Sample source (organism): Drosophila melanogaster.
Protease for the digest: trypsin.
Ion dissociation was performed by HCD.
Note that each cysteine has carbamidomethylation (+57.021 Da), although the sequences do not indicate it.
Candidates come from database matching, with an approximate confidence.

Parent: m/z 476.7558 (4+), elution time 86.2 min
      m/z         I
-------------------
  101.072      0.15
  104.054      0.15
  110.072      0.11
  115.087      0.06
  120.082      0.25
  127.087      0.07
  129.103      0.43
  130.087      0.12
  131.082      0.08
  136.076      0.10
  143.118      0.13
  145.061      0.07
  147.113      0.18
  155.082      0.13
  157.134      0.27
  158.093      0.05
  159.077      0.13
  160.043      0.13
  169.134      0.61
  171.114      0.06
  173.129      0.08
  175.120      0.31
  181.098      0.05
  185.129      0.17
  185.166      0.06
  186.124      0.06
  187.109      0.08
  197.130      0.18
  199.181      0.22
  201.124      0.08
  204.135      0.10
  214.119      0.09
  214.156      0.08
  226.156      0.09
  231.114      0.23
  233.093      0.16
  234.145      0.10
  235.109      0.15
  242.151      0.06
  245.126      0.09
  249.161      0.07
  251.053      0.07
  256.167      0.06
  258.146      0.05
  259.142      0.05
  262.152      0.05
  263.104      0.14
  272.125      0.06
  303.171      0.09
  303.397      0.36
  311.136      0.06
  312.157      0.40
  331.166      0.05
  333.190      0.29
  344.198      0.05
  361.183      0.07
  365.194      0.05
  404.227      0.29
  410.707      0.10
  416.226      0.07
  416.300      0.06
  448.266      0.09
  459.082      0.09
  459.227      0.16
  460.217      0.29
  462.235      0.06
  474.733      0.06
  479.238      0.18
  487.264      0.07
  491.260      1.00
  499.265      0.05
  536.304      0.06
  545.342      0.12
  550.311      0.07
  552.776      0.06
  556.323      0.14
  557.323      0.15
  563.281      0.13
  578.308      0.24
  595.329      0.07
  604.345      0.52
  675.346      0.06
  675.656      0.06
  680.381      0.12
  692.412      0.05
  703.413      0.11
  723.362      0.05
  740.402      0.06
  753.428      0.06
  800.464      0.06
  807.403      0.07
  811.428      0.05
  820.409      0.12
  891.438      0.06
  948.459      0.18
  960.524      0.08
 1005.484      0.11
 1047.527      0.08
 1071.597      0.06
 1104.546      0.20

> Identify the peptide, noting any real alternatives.
VNAGHVPGTDVGPVISAASR
Reliability: 99%

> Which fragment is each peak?
y1: 175.120
y2: 262.152
y3: 333.190
y4: 404.227
y5: 491.260
y6: 604.345
y7: 703.413
y8: 800.464
b2: 214.119
b5: 479.238
b6: 578.308
b10: 948.459
b10^2: 474.733
b11: 1047.527
b12: 1104.546
b12^2: 552.776
y1-17: 158.093
y2-17: 245.126
a2: 186.124
a6: 550.311
int(DVG): 272.125
int(AGHV): 365.194
H immonium: 110.072
Likely co-fragmented peptide: KDYITPFTTGER, charge 3, m/z 476.58; its peaks: y3 361.183, y4 462.235, y5 563.281, y7 807.403